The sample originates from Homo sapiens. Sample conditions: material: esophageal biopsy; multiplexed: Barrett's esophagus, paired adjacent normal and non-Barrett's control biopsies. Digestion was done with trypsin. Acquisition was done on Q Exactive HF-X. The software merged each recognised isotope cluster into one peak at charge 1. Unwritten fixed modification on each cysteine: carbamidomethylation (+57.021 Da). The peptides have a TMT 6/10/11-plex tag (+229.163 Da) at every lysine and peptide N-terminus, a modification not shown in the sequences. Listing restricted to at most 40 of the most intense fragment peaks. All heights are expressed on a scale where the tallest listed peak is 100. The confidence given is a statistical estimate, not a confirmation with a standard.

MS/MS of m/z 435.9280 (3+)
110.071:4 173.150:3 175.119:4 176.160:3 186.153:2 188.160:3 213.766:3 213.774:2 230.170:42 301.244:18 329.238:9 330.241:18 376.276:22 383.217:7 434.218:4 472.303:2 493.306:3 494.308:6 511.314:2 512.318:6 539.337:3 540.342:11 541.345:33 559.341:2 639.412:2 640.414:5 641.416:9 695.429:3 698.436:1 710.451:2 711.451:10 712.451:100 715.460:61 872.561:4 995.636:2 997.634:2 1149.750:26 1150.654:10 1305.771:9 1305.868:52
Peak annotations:
- 175.119: y1 +R
- 434.218: y4 +AMG
- 872.561: b4
- 472.303: b5++ +A
- 1305.771: p
- 230.170: cleaved tag
Hits:
1. IKGDAMGR [90%]
Chemical formula: C50[13C]8H102N14[15N]2O15S; Calculated monoisotopic mass: 1304.7640 Da; Intensity explained: 13%; Backbone bonds with an ion: 3 of 7; Source protein: WASH complex subunit 2C (WASHC2C, Q9Y4E1); Species: Homo sapiens; Neutral mass: 1304.762 Da; Residues whose order the peaks leave open: I1-D4, M6-G7